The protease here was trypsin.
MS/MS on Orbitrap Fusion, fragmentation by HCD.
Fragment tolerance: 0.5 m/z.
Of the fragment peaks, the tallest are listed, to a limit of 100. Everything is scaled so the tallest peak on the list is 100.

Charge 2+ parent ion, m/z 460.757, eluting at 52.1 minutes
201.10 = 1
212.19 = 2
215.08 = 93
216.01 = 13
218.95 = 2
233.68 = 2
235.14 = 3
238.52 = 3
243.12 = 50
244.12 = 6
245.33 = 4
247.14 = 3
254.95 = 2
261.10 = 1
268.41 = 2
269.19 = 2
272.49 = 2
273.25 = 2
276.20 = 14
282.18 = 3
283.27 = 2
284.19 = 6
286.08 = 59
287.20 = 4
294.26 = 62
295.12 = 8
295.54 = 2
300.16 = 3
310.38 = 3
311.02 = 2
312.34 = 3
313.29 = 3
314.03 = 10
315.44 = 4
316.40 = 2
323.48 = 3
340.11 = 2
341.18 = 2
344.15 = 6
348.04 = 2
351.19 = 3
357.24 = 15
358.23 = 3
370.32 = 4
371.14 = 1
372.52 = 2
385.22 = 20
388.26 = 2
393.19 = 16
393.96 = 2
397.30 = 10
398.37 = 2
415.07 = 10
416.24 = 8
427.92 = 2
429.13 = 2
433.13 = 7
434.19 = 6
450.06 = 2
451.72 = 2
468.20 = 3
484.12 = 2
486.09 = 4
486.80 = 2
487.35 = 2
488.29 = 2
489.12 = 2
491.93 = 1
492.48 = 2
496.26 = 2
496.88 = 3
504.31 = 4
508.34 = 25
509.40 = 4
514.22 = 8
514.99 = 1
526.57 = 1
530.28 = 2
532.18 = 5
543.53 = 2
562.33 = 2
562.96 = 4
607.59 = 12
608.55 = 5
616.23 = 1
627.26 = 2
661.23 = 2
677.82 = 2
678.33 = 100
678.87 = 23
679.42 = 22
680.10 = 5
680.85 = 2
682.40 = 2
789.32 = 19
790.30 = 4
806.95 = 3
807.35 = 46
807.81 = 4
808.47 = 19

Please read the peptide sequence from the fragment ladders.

Precursor at m/z 460.757 and 2+, hence neutral mass 919.499 Da.

Series: y; read from: C-terminus; start: water plus a proton (19.018):
y2 294.26: +275.24 = a gap that could be F + K/Q, or K/Q + M(+15.99)
y3 393.19: +98.93 = V
y4 508.34: +115.15 = D
y6 678.33: +169.99 = a gap that could be A + V, or G + L/I
y7 807.35: +129.02 = E
Step from the last y ion to MH+: 113.16 = L/I

b series, read from the N-terminus, starting from a proton (1.007):
b2 243.12: +242.11 = a gap that could be E + L/I, or K/Q + N
b3 314.03: +70.91 = A
b ion 627.26: +313.23 = an open gap
Delta (MH+ - H2O - last b): 275.24 = a gap that could be F + K/Q, or K/Q + M(+15.99)

From b 314.03, y 508.34 and the neutral mass: 99.14 = V

Putting the steps together: LEAVDV<gap 275.24>. This is not a full sequence. Mass does not tell L from I, so L stands for either.

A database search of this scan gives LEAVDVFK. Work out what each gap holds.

- FK: calculated 275.163, observed 275.24
Peptide mass: 919.501 Da (calculated).

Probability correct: 0.95
Identified fragments: 294.26 is y(2); 393.19 is y(3); 508.34 is y(4); 678.33 is y(6); 807.35 is y(7); 243.12 is b(2); 314.03 is b(3); 627.26 is b(6); 276.20 is y(2)-H2O; 789.32 is y(7)-H2O; 215.08 is a(2); 286.08 is a(3); 385.22 is a(4); 509.40 is y(4) 13C